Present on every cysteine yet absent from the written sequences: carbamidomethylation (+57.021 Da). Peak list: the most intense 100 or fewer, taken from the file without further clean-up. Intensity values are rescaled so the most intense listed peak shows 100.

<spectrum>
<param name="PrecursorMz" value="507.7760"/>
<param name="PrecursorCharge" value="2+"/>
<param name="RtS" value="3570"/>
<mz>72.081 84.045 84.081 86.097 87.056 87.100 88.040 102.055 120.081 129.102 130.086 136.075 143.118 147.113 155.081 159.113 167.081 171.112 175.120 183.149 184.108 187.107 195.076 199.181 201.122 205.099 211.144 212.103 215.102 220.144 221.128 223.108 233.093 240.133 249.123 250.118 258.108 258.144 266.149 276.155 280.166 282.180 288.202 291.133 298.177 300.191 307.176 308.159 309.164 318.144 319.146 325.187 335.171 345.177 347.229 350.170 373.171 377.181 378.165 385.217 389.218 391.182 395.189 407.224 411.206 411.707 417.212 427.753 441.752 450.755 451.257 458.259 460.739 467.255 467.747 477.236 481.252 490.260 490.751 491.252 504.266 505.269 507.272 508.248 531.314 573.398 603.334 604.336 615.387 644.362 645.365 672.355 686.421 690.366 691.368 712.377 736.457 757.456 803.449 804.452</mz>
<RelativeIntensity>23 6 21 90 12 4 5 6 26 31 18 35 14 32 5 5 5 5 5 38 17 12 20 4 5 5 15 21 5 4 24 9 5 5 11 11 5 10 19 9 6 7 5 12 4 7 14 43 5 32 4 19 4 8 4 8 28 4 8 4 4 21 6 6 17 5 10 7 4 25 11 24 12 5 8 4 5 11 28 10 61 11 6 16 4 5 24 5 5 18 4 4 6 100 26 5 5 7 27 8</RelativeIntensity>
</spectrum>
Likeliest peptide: NPLSVLS[+27.9949]EK - 0.90
Chemical formula: C44H75N11O16
Matched intensity: 62%
Cleavages seen: 8 of 8
Source protein: Outer membrane protein (PBR_0332, D8DXY3)
Species: Segatella baroniae
Precursor neutral mass: 1013.537 Da
Residues the ladder does not order: none
Interpreted peaks: 147.113 is y1 | 276.155 is y2 | 391.182 is y3 | 504.266 is y4 | 603.334 is y5 | 690.366 is y6 | 803.449 is y7 | 450.755 is y8²⁺ | 212.103 is b2 | 325.187 is b3 | 129.102 is y1-H2O | 130.086 is y1-NH3 | 258.144 is y2-H2O | 373.171 is y3-H2O | 672.355 is y6-H2O | 441.752 is y8-H2O²⁺ | 195.076 is b2-NH3 | 307.176 is b3-H2O | 308.159 is b3-NH3 | 395.189 is b4-NH3 | 87.056 is a1 | 184.108 is a2 | 159.113 is int SV-CO | 183.149 is int PL-CO | 187.107 is int SV | 201.122 is int LS | 211.144 is int PL | 280.166 is int PLS-H2O | 282.180 is int LSV-H2O | 298.177 is int PLS | 300.191 is int LSV | 72.081 is Imm-V | 84.045 is Imm-E-H2O | 84.081 is Imm-K-NH3 | 86.097 is Imm-L/I | 102.055 is Imm-E | 87.100 is Imm-L/I+i | 309.164 is b3-NH3+i | 451.257 is y8²⁺+i | 505.269 is y4+i | 604.336 is y5+i | 691.368 is y6+i | 804.452 is y7+i

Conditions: The specimen is from Segatella baroniae B14. Experimental condition: strain: B14; material: cells; medium: M2-B. Digestion of the proteins employed trypsin. Measured on Q Exactive HF (HCD).